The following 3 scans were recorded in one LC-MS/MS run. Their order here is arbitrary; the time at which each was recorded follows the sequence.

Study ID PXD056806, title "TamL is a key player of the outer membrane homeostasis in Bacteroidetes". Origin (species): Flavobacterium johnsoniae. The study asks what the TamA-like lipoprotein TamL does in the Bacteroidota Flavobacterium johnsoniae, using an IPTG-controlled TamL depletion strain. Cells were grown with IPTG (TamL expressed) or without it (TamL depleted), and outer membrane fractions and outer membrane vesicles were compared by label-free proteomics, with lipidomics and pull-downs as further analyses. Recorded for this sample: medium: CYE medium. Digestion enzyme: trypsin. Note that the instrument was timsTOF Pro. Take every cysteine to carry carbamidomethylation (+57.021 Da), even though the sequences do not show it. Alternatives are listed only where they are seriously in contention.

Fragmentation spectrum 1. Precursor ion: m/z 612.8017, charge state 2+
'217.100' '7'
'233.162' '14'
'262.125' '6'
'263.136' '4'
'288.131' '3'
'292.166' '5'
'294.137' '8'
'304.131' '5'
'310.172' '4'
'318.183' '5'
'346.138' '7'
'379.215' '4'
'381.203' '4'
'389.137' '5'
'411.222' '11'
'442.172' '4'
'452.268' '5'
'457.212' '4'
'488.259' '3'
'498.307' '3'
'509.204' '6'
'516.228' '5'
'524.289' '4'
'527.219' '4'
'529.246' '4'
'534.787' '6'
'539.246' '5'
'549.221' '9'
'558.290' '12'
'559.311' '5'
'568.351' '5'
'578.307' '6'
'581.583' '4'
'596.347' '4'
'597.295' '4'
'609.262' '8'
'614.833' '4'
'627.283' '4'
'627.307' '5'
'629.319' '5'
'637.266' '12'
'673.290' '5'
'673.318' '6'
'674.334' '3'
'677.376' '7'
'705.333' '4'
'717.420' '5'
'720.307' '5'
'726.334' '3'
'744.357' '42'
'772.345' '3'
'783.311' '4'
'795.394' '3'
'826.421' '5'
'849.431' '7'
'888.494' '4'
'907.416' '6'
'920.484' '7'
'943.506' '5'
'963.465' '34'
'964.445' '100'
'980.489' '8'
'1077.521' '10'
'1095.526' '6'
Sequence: FIGYAN[Deamidated]FTYK
Probability: 99%
Ions assigned:
y2 310.172
y3 411.222
y4 558.290
y5 673.318
y6 744.357
y7 907.416
y8 964.445
y9 1077.521
b3 318.183
y2-18 292.166
a2 233.162
Elution time: 62.7 minutes

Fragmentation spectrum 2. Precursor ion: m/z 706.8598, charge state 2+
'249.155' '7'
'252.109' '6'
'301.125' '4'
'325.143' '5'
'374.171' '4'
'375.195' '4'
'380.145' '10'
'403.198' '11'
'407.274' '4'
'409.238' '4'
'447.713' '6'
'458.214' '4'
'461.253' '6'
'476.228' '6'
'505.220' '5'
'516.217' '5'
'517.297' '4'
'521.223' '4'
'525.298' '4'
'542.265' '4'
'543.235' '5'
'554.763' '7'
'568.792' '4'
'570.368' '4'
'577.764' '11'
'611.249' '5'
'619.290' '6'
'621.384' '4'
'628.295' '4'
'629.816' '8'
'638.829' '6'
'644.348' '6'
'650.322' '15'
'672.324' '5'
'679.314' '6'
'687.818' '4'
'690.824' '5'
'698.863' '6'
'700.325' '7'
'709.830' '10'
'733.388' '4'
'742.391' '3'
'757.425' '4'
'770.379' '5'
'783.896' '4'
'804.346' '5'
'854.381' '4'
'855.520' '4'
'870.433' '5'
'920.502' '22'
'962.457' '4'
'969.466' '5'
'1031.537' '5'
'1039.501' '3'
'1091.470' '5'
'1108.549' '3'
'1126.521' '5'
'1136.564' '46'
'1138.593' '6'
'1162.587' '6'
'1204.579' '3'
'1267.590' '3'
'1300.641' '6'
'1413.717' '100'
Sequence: IYN[Deamidated]TYLQLNNR
Probability: 98%
Ions assigned:
y3 403.198
y5 644.348
y6 757.425
y7 920.502
y9 1136.564
y9^2 568.792
y10^2 650.322
b3-18 374.171
a2 249.155
int YN[Deamidated]T 380.145
Elution time: 51.9 minutes

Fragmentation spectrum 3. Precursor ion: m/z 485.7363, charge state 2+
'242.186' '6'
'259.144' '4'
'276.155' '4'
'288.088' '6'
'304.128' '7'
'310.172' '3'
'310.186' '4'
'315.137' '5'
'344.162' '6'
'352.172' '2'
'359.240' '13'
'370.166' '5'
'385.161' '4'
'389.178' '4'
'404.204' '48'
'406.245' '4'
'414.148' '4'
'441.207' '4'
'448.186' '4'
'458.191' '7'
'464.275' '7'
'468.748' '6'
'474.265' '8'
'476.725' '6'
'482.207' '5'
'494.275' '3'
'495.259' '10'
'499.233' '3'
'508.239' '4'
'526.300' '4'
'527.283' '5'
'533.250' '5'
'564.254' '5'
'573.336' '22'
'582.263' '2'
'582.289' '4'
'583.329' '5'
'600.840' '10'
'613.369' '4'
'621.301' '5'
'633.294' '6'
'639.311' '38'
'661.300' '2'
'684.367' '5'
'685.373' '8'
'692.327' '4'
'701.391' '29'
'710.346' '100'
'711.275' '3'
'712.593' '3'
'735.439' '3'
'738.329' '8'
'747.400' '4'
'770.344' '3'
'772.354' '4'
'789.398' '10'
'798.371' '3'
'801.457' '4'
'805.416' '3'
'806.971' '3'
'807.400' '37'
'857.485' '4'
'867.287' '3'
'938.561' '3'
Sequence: YPAGSGQYK
Probability: 99%
Ions assigned:
y2 310.172
y4 495.259
y5 582.289
y6 639.311
y7 710.346
y8 807.400
y8^2 404.204
b4 389.178
b7 661.300
y6-18 621.301
y7-18 692.327
y8-18 789.398
precursor-18^2 476.725
Elution time: 38.6 minutes